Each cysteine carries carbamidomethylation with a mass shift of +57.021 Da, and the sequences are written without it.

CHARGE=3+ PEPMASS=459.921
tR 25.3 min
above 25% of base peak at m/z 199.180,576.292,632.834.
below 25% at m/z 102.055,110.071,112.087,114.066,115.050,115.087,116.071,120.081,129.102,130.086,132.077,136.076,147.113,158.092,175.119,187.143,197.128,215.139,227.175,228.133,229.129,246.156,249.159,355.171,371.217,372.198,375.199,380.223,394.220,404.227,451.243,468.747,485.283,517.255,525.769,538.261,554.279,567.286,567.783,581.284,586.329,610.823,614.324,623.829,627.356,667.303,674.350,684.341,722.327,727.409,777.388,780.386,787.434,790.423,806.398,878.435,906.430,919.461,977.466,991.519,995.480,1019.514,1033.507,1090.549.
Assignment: IITNRLEYEAR
Confidence: near certain
Other contenders: nothing close
Backbone bonds with an ion: 10 of 10
Organism: Homo sapiens
Order not fixed by the main ion series: none
Ion assignments:
  102.055 immonium E
  112.087 immonium R-17
  136.076 immonium Y
  158.092 y1-17
  175.119 y1
  187.143 internal IT-28
  197.128 internal IT-18
  199.180 a2
  215.139 internal IT
  227.175 b2
  229.129 y2-17
  246.156 y2
  372.198 internal TNR
  375.199 y3
  468.747 y7^2+
  485.283 internal ITNR
  517.255 y8-17^2+
  525.769 y8^2+
  538.261 y4
  567.286 y9-18^2+
  567.783 y9-17^2+
  576.292 y9^2+
  623.829 y10-18^2+
  632.834 y10^2+
  667.303 y5
  780.386 y6
  919.461 y7-17
  1033.507 y8-17

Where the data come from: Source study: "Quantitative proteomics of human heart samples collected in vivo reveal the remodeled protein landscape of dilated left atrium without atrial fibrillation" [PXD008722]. The sample material stems from Homo sapiens. Experimental condition: material: right atrium biopsy; clinical group: mitral valve regurgitation; fraction: 2. The digestion used trypsin. The peptide ions were fragmented by HCD; the mass spectrometer was Q Exactive.